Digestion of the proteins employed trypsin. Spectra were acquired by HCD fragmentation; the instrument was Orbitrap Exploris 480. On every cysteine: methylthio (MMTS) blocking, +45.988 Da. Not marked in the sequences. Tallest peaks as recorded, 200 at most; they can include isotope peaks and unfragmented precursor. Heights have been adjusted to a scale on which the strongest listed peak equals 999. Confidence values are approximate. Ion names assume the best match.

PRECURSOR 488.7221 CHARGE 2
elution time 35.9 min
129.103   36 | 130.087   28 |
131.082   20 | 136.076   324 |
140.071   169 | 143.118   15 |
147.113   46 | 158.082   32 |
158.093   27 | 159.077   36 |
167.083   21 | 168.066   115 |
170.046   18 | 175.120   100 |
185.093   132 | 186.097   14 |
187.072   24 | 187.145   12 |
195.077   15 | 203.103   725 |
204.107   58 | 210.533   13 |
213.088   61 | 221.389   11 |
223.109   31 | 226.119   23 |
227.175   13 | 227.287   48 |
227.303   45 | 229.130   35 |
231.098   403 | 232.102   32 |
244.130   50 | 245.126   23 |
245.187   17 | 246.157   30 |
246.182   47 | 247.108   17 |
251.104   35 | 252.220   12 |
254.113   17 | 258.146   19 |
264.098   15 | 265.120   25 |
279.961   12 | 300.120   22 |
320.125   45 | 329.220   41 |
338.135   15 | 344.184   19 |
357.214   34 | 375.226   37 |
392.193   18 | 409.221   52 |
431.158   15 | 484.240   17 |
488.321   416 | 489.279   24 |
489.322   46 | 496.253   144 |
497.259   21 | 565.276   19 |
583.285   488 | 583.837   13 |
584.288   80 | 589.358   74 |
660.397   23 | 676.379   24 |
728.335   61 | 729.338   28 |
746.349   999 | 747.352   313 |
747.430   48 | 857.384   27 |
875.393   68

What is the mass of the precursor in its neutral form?
975.430 Da; that is (m/z − 1.00728) times 2.

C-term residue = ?
R (arginine).

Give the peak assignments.
746.349 = y6, 203.103 = a2, 583.285 = y5, 231.098 = b2, 136.076 = Y immonium, 747.352 = y6 iso1, 496.253 = y4, 175.120 = y1, 584.288 = y5 iso1, 875.393 = y7, 213.088 = b2-H2O, 728.335 = y6-H2O, 204.107 = a2 iso1, 409.221 = y3, 320.125 = internal YSS-H2O, 251.104 = internal YS, 229.130 = y2-NH3, 232.102 = b2 iso1, 223.109 = internal YS-CO, 246.157 = y2, 729.338 = y6-H2O iso1, 158.093 = y1-NH3, 857.384 = y7-H2O, 497.259 = y4 iso1, 565.276 = y5-H2O, 392.193 = y3-NH3, 338.135 = internal YSS

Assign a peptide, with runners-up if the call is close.
TEYSSYAR 0.99